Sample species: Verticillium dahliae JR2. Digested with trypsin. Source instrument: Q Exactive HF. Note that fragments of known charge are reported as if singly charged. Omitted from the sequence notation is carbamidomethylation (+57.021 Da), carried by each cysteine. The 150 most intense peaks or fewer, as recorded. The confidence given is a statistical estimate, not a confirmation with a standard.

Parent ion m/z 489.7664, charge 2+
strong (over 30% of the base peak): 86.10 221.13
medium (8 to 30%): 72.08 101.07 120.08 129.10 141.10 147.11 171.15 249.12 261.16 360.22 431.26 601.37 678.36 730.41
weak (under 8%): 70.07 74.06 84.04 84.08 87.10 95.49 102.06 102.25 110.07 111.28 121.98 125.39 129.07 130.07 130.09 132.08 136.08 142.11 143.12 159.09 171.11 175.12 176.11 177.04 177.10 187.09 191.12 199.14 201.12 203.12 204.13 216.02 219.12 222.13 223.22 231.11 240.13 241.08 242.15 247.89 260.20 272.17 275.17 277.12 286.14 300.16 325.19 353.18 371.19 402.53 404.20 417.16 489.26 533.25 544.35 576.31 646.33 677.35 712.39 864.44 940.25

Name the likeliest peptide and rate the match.
TFEGLAVGGK
Match confidence: 0.99
Alternatives: none found

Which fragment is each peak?
72.08  V immonium
74.06  a1
84.04  E-H2O immonium
84.08  K-NH3 immonium
86.10  L/I immonium
87.10  L/I immonium isotope
102.06  E immonium
120.08  F immonium
129.10  y1-H2O
130.09  y1-NH3
143.12  int. GL-CO
147.11  y1
171.11  int. GL
204.13  y2
221.13  a2
222.13  a2 isotope
231.11  b2-H2O
242.15  int. GLA
249.12  b2
261.16  y3
277.12  int. FE
300.16  int. EGL
360.22  y4
371.19  int. EGLA
431.26  y5
544.35  y6
601.37  y7
712.39  y8-H2O
730.41  y8

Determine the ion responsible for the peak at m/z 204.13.
That peak, m/z 204.13, is y2: the last 2 residues (GK), charge 1+.